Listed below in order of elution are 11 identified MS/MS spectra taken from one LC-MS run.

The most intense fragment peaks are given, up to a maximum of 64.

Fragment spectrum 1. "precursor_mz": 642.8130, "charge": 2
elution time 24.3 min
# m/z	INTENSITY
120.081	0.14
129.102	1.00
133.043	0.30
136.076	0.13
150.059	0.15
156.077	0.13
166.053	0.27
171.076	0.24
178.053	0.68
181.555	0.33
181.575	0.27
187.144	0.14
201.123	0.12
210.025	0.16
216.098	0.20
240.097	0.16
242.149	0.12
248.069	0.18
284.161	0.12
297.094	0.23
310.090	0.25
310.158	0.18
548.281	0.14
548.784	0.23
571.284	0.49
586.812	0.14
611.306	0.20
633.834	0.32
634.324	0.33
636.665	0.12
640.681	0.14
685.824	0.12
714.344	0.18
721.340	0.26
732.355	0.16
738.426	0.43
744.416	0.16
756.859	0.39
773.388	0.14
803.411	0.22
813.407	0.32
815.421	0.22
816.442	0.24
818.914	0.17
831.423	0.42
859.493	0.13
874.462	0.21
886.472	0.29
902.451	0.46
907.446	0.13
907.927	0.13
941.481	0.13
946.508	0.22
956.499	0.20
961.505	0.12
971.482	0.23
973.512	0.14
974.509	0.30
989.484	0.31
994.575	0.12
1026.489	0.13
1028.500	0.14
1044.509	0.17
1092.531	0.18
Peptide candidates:
#1 QQSQVSEHTQL (90%)
Modifications: none | Mass error: +0.7 ppm | Protein: Tryptophan--tRNA ligase, mitochondrial (WARS2, Q9UGM6) | Residues: 113-123 | Precursor neutral mass: 1283.611 Da | Stretches of unproven order: S6-L11
Fragment assignments:
m/z 571.284: b5
m/z 813.407: y7
m/z 714.344: y6
m/z 240.097: b2-NH3
m/z 1028.500: y9
m/z 941.481: y8
m/z 242.149: y2-H2O

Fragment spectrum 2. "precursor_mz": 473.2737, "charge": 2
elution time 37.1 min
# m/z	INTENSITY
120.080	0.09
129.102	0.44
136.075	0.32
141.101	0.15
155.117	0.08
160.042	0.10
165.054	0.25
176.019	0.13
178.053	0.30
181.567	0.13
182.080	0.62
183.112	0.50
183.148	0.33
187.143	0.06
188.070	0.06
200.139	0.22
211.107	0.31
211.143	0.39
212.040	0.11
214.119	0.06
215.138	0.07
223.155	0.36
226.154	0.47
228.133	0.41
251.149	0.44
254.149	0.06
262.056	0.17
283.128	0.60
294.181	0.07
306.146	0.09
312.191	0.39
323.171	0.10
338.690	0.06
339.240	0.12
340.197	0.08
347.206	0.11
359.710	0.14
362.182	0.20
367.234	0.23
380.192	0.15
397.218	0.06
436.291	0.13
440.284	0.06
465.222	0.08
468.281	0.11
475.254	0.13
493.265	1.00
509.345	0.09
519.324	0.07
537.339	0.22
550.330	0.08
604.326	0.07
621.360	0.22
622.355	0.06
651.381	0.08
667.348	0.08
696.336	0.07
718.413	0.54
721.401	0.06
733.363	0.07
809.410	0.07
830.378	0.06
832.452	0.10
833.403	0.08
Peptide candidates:
#1 INPKPITY (99%)
Modifications: none | Mass error: -0.3 ppm | Protein: Sphingolipid delta(4)-desaturase DES1 (DEGS1, O15121) | Residues: 177-184 | Precursor neutral mass: 944.533 Da | Stretches of unproven order: none
Fragment assignments:
m/z 493.265: y4
m/z 182.080: y1
m/z 283.128: y2
m/z 718.413: y6
m/z 228.133: b2
m/z 312.191: internal PIT
m/z 136.075: immonium Y
m/z 211.107: b2-NH3
m/z 537.339: internal PKPIT
m/z 621.360: y5
m/z 200.139: a2
m/z 359.710: y6²⁺
m/z 436.291: internal PKPI
m/z 475.254: y4-H2O
m/z 339.240: internal KPI
m/z 832.452: y7
m/z 340.197: internal NPK
m/z 550.330: b5
m/z 294.181: internal PIT-H2O
m/z 604.326: y5-NH3
m/z 440.284: internal KPIT

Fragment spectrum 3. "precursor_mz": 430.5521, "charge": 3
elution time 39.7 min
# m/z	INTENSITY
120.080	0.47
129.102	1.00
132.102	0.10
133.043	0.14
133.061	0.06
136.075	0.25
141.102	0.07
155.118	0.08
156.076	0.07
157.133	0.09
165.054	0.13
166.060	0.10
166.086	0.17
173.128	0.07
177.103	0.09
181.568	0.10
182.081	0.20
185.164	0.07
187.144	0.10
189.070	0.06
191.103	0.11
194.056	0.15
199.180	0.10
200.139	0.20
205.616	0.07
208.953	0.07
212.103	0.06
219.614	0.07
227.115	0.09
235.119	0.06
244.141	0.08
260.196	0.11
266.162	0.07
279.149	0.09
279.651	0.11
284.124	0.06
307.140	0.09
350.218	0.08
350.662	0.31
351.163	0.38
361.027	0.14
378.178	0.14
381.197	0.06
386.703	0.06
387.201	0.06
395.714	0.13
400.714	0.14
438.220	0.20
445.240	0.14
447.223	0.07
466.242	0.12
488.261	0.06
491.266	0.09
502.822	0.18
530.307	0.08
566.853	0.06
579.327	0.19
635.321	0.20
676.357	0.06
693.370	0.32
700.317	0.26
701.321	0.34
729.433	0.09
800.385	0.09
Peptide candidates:
#1 SRHGFDVC[+57.0215]AKL (99%)
Modifications: carbamidomethylation on C8 | Mass error: -0.1 ppm | Protein: Solute carrier family 12 member 5 (SLC12A5, Q9H2X9) | Residues: 318-328 | Precursor neutral mass: 1288.634 Da | Stretches of unproven order: S1-R2, F5-D6, C8-A9
Fragment assignments:
m/z 120.080: immonium F
m/z 350.662: b6²⁺
m/z 700.317: b6
m/z 438.220: b4
m/z 133.043: immonium C(cam)
m/z 260.196: y2
m/z 191.103: b3²⁺
m/z 132.102: y1
m/z 227.115: b2-NH3
m/z 491.266: y4
m/z 244.141: b2
m/z 219.614: b4²⁺
m/z 381.197: b3

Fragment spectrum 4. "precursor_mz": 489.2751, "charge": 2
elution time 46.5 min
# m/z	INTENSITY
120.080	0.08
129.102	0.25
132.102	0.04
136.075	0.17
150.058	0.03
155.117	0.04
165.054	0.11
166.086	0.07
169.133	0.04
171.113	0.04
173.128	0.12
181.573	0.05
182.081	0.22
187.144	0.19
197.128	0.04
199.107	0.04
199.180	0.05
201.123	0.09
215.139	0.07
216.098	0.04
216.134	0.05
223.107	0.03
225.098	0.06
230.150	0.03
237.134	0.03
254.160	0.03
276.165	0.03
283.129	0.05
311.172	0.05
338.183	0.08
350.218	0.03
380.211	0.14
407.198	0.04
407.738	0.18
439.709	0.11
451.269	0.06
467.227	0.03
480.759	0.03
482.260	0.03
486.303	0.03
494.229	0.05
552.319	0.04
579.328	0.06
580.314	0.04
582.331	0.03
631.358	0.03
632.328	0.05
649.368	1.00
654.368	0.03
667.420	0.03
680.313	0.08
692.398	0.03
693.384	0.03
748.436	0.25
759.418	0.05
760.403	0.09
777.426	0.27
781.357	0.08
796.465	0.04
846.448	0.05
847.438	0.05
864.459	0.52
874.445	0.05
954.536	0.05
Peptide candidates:
#1 LSQPRLTY (99%)
Modifications: none | Mass error: +1.5 ppm | Protein: V-type proton ATPase subunit B, brain isoform (ATP6V1B2, P21281) | Residues: 40-47 | Precursor neutral mass: 976.536 Da | Stretches of unproven order: none
Fragment assignments:
m/z 649.368: y5
m/z 864.459: y7
m/z 777.426: y6
m/z 182.081: y1
m/z 187.144: internal LT-CO
m/z 136.075: immonium Y
m/z 380.211: y6-H2O²⁺
m/z 173.128: a2
m/z 201.123: b2
m/z 760.403: y6-NH3
m/z 215.139: internal LT
m/z 847.438: y7-NH3
m/z 846.448: y7-H2O
m/z 283.129: y2
m/z 311.172: b3-H2O
m/z 759.418: y6-H2O
m/z 216.098: internal SQ
m/z 796.465: b7
m/z 552.319: y4
m/z 197.128: internal LT-H2O
m/z 254.160: internal PR
m/z 480.759: precursor-NH3²⁺
m/z 582.331: b5
m/z 631.358: y5-H2O

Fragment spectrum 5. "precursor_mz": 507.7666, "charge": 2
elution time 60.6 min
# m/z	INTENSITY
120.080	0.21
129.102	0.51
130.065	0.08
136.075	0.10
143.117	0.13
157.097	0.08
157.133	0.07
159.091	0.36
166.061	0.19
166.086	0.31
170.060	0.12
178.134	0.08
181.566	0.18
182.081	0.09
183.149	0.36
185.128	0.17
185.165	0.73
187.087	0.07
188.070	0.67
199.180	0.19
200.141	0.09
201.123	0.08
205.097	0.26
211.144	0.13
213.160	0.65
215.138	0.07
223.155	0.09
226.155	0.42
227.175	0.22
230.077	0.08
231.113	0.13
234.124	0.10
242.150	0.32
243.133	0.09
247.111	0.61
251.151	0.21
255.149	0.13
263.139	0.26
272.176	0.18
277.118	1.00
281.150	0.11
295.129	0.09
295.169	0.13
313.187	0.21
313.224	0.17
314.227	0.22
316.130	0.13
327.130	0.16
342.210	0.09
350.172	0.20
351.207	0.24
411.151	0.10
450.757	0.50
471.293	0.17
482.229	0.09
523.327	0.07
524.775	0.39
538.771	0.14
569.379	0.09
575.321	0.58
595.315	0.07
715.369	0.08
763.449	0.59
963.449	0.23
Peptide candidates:
#1 GGDPIPKSPF (90%)
Modifications: none | Mass error: +0.4 ppm | Precursor neutral mass: 1013.519 Da | Stretches of unproven order: G1-D3, P6-K7
Fragment assignments:
m/z 575.321: y5
m/z 166.086: y1
m/z 263.139: y2
m/z 120.080: immonium F
m/z 350.172: y3
m/z 327.130: b4
m/z 230.077: b3

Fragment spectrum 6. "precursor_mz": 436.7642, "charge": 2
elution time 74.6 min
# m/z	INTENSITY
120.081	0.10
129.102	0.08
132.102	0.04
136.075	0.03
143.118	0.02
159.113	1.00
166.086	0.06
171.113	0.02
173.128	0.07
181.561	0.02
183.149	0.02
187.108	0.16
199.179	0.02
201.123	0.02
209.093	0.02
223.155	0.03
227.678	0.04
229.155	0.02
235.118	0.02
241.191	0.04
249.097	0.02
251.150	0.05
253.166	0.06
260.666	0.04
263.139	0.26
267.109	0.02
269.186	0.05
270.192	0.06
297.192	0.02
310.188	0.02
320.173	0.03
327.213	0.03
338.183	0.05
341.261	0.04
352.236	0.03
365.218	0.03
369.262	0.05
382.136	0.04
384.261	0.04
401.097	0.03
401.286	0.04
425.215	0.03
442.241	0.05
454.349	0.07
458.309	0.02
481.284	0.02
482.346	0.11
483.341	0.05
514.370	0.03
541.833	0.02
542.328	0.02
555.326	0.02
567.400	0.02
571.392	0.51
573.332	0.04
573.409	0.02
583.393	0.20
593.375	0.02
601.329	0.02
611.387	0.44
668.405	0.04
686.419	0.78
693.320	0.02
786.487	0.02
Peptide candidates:
#1 SVDGIRLL (99%)
Modifications: none | Mass error: +1.3 ppm | Protein: Glutamate receptor-interacting protein 1 (GRIP1, Q9Y3R0) | Residues: 205-212 | Precursor neutral mass: 871.514 Da | Stretches of unproven order: S1-V2, R6-L7
Fragment assignments:
m/z 159.113: a2
m/z 686.419: y6
m/z 571.392: y5
m/z 187.108: b2
m/z 270.192: internal IR
m/z 442.241: internal DGIR
m/z 132.102: y1
m/z 384.261: y3-NH3
m/z 668.405: y6-H2O
m/z 401.286: y3
m/z 327.213: internal GIR
m/z 514.370: y4
m/z 143.118: internal GI-CO
m/z 171.113: internal GI

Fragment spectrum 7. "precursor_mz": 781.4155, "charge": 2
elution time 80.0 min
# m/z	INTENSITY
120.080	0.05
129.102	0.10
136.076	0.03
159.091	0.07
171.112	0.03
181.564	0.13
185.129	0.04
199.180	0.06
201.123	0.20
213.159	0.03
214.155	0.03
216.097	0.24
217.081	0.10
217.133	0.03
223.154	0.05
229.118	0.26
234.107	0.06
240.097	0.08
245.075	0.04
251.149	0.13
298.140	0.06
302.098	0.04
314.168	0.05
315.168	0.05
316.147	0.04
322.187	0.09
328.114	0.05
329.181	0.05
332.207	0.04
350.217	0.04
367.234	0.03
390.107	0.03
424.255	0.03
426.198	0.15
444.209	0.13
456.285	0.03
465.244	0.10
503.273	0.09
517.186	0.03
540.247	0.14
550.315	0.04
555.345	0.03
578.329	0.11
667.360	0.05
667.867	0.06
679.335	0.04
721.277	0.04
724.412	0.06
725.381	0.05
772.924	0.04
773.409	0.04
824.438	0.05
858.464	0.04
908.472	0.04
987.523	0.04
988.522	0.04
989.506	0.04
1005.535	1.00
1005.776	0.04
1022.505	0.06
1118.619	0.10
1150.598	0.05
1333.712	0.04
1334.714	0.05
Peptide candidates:
#1 DLSQIPTKELDRF (99%)
Modifications: none | Mass error: +1.1 ppm | Protein: 2'-5'-oligoadenylate synthase 3 (OAS3, Q9Y6K5) | Residues: 407-419 | Precursor neutral mass: 1560.816 Da | Stretches of unproven order: D1-L2, P6-K8, E9-D11, R12-F13
Fragment assignments:
m/z 1005.535: y8
m/z 229.118: b2
m/z 216.097: internal SQ
m/z 201.123: a2
m/z 426.198: b4-H2O
m/z 444.209: b4
m/z 1118.619: y9
m/z 503.273: y8²⁺
m/z 322.187: y2
m/z 298.140: b3-H2O
m/z 667.867: y11²⁺ 13C
m/z 667.360: y11²⁺
m/z 1334.714: y11 13C
m/z 329.181: internal LSQ
m/z 120.080: immonium F
m/z 316.147: b3
m/z 679.335: y5
m/z 988.522: y8-H2O 13C
m/z 987.523: y8-H2O
m/z 1333.712: y11

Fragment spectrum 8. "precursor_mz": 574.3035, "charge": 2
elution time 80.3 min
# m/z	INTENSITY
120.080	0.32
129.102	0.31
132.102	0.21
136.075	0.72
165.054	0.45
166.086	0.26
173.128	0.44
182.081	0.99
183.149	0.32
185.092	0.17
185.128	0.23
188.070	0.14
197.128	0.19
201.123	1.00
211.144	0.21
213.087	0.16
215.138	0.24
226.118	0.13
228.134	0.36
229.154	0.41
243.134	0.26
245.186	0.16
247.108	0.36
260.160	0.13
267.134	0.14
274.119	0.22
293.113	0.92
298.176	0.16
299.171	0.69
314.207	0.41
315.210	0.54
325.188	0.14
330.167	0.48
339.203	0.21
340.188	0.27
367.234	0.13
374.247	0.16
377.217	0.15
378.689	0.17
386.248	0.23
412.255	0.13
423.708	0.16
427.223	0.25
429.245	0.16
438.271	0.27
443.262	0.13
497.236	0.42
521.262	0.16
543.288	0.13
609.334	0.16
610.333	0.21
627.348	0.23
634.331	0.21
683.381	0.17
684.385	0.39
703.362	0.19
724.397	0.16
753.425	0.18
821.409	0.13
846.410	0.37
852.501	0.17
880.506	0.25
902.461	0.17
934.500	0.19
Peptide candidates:
#1 LNALQSPIEY (99%)
Modifications: none | Mass error: +0.3 ppm | Precursor neutral mass: 1146.592 Da | Stretches of unproven order: L1-N2, Q5-S6, I8-E9
Fragment assignments:
m/z 182.081: y1
m/z 293.113: y2-H2O
m/z 136.075: immonium Y
m/z 299.171: b3
m/z 228.134: b2
m/z 340.188: internal PIE
m/z 627.348: b6
m/z 902.461: y8-H2O
m/z 298.176: internal SPI
m/z 609.334: b6-H2O
m/z 724.397: b7
m/z 521.262: y4
m/z 412.255: b4

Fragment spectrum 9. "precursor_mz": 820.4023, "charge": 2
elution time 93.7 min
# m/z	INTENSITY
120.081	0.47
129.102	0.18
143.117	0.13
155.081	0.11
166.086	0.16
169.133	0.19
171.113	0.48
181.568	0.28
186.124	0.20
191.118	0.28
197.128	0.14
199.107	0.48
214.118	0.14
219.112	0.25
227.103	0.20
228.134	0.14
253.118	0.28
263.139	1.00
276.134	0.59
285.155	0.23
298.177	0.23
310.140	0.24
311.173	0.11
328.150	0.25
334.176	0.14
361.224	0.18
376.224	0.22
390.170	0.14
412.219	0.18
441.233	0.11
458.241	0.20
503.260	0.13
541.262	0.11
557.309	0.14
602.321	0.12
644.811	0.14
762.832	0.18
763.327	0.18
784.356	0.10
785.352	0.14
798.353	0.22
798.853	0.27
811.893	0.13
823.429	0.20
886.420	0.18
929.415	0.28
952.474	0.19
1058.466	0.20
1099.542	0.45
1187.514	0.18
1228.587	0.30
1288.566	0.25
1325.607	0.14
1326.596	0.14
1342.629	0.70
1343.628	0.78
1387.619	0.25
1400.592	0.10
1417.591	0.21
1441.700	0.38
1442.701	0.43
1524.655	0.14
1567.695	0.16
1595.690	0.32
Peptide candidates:
#1 TPVNEFEERVSVSF (99%)
Modifications: none | Mass error: +0.7 ppm | Protein: Unconventional myosin-Va (MYO5A, Q9Y4I1) | Residues: 1787-1800 | Precursor neutral mass: 1638.790 Da | Stretches of unproven order: T1-P2, E8-S11
Fragment assignments:
m/z 1343.628: y11 13C
m/z 1342.629: y11
m/z 199.107: b2
m/z 171.113: a2
m/z 120.081: immonium F
m/z 1099.542: y9
m/z 1442.701: y12 13C
m/z 1441.700: y12
m/z 1228.587: y10
m/z 253.118: y2
m/z 298.177: b3
m/z 823.429: y7
m/z 952.474: y8
m/z 412.219: b4
m/z 166.086: y1
m/z 334.176: y3-H2O
m/z 644.811: b11²⁺
m/z 1325.607: y11-NH3
m/z 811.893: precursor-NH3²⁺
m/z 311.173: internal PVN
m/z 541.262: b5

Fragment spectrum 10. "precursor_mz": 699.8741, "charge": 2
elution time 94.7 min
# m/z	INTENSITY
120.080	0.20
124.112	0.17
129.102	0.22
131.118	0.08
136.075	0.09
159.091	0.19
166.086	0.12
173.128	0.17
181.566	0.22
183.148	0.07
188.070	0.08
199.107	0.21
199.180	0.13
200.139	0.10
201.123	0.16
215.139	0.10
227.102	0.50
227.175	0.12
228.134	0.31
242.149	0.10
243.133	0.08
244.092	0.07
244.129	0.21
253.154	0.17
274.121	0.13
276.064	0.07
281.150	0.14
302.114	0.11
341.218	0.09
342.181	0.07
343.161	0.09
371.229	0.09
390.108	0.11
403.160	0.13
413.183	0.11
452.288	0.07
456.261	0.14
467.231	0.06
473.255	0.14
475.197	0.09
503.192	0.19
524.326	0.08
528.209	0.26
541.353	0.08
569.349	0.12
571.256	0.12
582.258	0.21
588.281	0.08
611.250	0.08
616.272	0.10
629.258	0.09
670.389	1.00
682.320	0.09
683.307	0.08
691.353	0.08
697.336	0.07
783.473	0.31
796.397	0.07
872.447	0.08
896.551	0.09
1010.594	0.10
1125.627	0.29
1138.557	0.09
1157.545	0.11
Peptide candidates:
#1 IC[+57.0215]DNLLPGRDLL (90%)
Modifications: carbamidomethylation on C2 | Mass error: -0.0 ppm | Protein: Ryanodine receptor 2 (RYR2, Q92736) | Residues: 632-643 | Precursor neutral mass: 1397.734 Da | Stretches of unproven order: I1-C2, P7-L12
Fragment assignments:
m/z 670.389: y6
m/z 783.473: y7
m/z 1125.627: y10
m/z 503.192: b4
m/z 274.121: b2
m/z 227.175: y2-H2O
m/z 390.108: internal C[+57.0215]DN
m/z 1010.594: y9
m/z 616.272: b5
m/z 475.197: a4
m/z 341.218: internal NLL
m/z 343.161: internal DNL
m/z 896.551: y8
m/z 691.353: precursor-NH3²⁺
m/z 588.281: a5

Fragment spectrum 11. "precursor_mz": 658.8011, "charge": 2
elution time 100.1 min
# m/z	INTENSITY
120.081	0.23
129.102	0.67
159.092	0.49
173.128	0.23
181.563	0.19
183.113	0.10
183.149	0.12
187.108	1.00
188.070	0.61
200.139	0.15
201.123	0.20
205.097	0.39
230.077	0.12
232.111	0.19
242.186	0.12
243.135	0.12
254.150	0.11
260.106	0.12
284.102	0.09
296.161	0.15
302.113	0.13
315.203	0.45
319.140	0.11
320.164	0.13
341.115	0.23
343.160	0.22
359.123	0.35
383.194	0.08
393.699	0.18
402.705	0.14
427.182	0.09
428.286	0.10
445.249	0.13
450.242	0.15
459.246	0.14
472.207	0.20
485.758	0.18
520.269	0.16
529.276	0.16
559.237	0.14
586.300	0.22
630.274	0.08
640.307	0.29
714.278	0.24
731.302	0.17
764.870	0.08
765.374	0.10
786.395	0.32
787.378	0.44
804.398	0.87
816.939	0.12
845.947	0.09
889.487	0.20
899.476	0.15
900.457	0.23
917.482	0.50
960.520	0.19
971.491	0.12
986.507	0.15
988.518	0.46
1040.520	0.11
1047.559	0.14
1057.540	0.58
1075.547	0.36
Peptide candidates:
#1 VGVDMDNPIGNW (90%)
Modifications: none | Mass error: +0.7 ppm | Protein: Ubiquitin carboxyl-terminal hydrolase CYLD (CYLD, Q9NQC7) | Residues: 265-276 | Precursor neutral mass: 1315.588 Da | Stretches of unproven order: V1-N7, P8-G10
Fragment assignments:
m/z 129.102: a2
m/z 159.092: immonium W
m/z 205.097: y1
m/z 714.278: b7-NH3
m/z 586.300: y5
m/z 731.302: b7
m/z 302.113: y2-NH3
m/z 319.140: y2

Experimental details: Origin (species): Homo sapiens. Proteolysis: chymotrypsin. Instrument: Orbitrap Eclipse, HCD.